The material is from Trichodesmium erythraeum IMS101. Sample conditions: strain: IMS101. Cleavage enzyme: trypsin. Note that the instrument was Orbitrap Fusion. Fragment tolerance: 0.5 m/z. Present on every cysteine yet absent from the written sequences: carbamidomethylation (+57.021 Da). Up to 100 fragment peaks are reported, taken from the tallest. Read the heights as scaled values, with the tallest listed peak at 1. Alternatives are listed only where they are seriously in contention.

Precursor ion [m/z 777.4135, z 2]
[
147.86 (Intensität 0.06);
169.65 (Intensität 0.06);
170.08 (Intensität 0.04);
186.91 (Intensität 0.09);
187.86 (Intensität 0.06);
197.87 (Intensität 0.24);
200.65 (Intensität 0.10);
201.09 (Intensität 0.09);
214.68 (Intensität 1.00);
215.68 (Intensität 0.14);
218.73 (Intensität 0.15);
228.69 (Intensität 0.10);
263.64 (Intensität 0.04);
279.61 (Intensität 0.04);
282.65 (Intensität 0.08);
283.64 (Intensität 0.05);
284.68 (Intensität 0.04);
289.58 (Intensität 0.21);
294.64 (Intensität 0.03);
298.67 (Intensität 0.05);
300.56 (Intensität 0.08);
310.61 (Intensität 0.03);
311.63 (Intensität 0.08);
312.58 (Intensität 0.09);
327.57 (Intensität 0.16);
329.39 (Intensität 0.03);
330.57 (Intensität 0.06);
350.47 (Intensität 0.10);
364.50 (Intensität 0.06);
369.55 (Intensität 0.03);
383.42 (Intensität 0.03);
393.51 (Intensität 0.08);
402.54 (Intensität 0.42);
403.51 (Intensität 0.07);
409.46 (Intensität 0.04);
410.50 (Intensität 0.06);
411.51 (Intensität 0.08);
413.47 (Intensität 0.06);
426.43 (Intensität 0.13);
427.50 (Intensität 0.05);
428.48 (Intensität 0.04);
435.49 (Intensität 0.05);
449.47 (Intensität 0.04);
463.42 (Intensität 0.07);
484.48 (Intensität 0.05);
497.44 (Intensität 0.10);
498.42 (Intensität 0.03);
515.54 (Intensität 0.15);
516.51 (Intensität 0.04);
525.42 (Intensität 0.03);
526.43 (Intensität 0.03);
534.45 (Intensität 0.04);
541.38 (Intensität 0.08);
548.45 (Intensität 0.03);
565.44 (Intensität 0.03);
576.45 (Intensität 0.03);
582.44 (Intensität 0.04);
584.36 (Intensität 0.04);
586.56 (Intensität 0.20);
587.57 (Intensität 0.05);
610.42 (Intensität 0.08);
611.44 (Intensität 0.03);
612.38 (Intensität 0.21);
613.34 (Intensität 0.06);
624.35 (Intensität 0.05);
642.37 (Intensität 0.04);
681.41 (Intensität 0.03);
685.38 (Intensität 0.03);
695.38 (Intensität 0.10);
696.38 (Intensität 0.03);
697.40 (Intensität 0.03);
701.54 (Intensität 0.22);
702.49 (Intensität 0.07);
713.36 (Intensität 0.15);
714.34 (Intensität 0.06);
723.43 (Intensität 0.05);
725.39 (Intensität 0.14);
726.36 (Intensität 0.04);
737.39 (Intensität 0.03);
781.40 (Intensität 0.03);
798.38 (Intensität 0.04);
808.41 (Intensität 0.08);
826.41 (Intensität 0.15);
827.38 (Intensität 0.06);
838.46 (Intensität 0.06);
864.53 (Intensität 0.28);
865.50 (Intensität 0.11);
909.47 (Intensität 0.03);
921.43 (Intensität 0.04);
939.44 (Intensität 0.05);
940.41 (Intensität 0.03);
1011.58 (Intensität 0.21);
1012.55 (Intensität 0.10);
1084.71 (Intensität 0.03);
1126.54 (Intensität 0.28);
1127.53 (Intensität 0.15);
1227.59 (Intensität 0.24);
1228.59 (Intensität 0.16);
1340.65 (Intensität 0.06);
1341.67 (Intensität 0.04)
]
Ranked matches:
- VNLTDFYDAILAAK 0.99
Modified residues: none
Calculated monoisotopic mass: 1552.8137 Da
Error: -0.8 ppm
Intensity explained: 34%
Cleavages seen: 8 of 13
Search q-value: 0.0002
Taxon: Trichodesmium erythraeum
Neutral mass: 1552.812 Da
Fragment matches:
327.57 b3
402.54 y4
403.51 y4 isotope
410.50 b4-18
497.44 y5-18 or y9-18^2+
515.54 y5
516.51 y5 isotope
525.42 b5-18
586.56 y6
587.57 y6 isotope
701.54 y7
702.49 y7 isotope
864.53 y8
865.50 y8 isotope
1011.58 y9
1012.55 y9 isotope
1126.54 y10
1127.53 y10 isotope
1227.59 y11
1228.59 y11 isotope